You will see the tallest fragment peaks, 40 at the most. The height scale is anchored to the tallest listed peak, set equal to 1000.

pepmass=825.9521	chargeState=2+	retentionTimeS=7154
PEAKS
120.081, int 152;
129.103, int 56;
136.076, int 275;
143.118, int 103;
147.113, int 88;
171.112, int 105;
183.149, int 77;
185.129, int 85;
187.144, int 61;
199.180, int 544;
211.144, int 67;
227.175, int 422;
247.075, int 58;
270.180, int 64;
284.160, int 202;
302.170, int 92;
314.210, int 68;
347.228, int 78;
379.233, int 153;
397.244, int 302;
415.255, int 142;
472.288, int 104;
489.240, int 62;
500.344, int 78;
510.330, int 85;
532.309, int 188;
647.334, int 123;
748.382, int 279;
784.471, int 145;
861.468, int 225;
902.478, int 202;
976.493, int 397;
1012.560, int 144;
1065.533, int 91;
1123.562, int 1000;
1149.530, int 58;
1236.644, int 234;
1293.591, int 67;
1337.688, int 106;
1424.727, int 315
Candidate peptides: {"LLSTIFDLTDGQSLK": "near certain"}
Elemental formula: C74H123N17O25; Theoretical neutral mass: 1649.8876 Da; Precursor error: +1.2 ppm; Matched intensity: 72%; Precursor neutral mass: 1649.890 Da
Fragment matches:
1123.562,y10
199.180,a2
227.175,b2
976.493,y9
1424.727,y13
397.244,b4-H2O
748.382,y7
1236.644,y11
861.468,y8
284.160,internal LST-H2O
532.309,y5
120.081,Imm-F
415.255,b4
647.334,y6
1337.688,y12
302.170,internal LST
147.113,y1
510.330,b5-H2O
347.228,y3
314.210,b3
129.103,y1-H2O

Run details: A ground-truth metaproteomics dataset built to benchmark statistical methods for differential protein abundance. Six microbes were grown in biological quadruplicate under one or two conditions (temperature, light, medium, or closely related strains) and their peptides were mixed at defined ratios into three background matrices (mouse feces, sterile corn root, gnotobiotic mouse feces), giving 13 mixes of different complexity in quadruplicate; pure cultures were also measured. Cleavage enzyme: trypsin. Acquisition details: instrument Orbitrap Exploris 480, fragmentation HCD.